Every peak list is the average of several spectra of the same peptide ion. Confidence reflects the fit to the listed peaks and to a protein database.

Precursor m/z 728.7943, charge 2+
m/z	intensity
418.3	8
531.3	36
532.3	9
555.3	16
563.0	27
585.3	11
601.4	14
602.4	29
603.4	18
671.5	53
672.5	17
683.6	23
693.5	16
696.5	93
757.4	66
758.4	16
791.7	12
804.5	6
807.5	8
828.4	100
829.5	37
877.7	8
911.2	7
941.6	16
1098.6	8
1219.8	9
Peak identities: 418.3 is b4-H3PO4 | 531.3 is b5-H3PO4 | 532.3 is b5-H3PO4 isotope | 555.3 is y4 | 563.0 is y10-H2O^2 | 601.4 is a5 | 602.4 is b6-H3PO4 | 757.4 is y6 | 758.4 is y6 isotope | 804.5 is b8-H3PO4 | 828.4 is y7 | 829.5 is y7 isotope | 941.6 is y8 | 1098.6 is b10-H3PO4
Sequence: S(ph)FSNIASDMYNK (prob. 0.45); or SFS(ph)NIASDMYNK (prob. 0.45)
Positional isomers that this scan does not fully resolve.

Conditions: Species sampled: Plasmodium falciparum. Ions fragmented via CID. Low-resolution MS/MS; allow 0.5 m/z on fragment masses.